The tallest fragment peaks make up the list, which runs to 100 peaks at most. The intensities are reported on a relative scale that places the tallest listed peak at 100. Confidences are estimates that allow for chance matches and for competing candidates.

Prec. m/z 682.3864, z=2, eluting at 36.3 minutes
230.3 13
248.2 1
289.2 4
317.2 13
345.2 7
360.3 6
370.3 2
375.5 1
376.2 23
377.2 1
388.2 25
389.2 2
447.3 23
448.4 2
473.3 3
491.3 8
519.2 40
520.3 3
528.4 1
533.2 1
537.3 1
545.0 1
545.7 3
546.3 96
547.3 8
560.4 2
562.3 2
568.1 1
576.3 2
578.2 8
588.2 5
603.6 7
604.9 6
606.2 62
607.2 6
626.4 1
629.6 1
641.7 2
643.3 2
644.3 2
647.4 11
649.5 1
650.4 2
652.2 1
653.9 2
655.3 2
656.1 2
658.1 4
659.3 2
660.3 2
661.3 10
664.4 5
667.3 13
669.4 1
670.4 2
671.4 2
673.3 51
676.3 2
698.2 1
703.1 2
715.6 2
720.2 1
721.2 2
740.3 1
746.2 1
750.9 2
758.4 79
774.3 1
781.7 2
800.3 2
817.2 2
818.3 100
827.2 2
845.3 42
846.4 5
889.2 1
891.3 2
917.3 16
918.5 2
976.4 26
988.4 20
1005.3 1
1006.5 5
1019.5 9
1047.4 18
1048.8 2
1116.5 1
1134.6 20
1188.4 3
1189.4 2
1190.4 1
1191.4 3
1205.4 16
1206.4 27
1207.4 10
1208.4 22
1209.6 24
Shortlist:
  [+229.1629]-SAMSPDVAK[+229.1629] [almost certain, 99%]
PTMs: a TMT 6/10/11-plex tag on the N-terminus and a TMT 6/10/11-plex tag on K9
Precursor error: -0.0 ppm
Share of listed intensity explained: 72%
Protein match: 480-kDa ankyrinG (Ank3, W6PPR4)
Species: Mus musculus
Order not shown by the fragments: none
Matched peaks:
ion	m/z
y1	376.2
y2	447.3
y3	546.3
y4	661.3
y5	758.4
y6	845.3
y7	976.4
y8	1047.4
b1	317.2
b2	388.2
b3	519.2
b4	606.2
b6	818.3
b7	917.3
b8	988.4
y4-H2O	643.3
y4-NH3	644.3
b4-H2O	588.2
b6-H2O	800.3
a1	289.2
a2	360.3
a3	491.3
a4	578.2
precursor-H2O^2+	673.3
y1 13C	377.2
b2 13C	389.2
y2 13C	448.4
b3 13C	520.3
y3 13C	547.3
b4 13C	607.2
y6 13C	846.4
b7 13C	918.5

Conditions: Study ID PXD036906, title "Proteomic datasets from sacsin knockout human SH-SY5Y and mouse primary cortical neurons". Origin (species): Mus musculus. The proteins underwent trypsin digestion. Dissociation method: CID. Fragment m/z values are accurate only to about 0.5.